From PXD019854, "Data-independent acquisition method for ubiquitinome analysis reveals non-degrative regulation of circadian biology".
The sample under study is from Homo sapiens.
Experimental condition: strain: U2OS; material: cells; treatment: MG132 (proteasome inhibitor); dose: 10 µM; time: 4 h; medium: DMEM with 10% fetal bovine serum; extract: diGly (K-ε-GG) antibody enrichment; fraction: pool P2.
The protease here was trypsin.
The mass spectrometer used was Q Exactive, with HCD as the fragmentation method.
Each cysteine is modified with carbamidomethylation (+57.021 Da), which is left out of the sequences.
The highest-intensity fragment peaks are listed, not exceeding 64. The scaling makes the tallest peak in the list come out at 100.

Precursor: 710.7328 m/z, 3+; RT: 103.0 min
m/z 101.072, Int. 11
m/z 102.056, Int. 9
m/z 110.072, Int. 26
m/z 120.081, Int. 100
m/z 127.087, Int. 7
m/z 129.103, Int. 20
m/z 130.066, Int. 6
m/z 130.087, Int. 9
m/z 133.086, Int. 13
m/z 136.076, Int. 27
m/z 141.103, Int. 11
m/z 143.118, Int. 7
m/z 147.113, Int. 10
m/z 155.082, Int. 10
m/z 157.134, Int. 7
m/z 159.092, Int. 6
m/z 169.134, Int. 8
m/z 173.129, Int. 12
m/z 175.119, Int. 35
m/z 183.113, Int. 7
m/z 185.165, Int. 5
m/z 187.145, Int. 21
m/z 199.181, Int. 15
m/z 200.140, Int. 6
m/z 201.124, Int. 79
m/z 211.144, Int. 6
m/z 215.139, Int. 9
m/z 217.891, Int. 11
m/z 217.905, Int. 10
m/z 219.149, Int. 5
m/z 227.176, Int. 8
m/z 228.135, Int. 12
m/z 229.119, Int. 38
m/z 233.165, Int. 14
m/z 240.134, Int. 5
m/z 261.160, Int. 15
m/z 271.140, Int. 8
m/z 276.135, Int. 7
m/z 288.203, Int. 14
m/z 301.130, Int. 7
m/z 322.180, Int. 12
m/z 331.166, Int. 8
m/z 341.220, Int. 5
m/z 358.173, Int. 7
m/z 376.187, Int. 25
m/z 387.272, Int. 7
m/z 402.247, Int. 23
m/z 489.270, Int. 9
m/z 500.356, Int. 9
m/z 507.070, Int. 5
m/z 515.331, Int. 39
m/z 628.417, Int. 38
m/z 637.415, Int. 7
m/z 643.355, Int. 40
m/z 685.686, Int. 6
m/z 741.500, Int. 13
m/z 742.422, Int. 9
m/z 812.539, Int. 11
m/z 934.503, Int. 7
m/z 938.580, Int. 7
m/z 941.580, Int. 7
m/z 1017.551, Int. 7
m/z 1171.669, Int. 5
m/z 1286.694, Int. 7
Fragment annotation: 102.056: imm E, 120.081: imm F, 175.119: y1, 199.181: internal IL-CO, 200.140: internal IN-CO, 201.124: a2, 227.176: internal IL, 228.135: internal IN, 229.119: b2, 233.165: internal IF-CO, 261.160: internal IF, 288.203: y2, 341.220: internal LIN, 358.173: b3-H2O, 376.187: b3, 402.247: y3, 489.270: b4, 515.331: y4, 628.417: y5, 741.500: y6, 812.539: y7, 941.580: y8, 1171.669: y10, 1286.694: y11
Putative IDs:
- DIFILK[+114.0429]DTEEALLINLR 99%
Modifications: a diglycine remnant of ubiquitin on K6
Molecular formula: C96H160N24O30
Precursor error: +1.6 ppm
Protein: Rapamycin-insensitive companion of mTOR (RICTOR, Q6R327)
Observed mass: 2129.177 Da
Residues the ladder does not order: D1-I2, L5-K6, T8-E9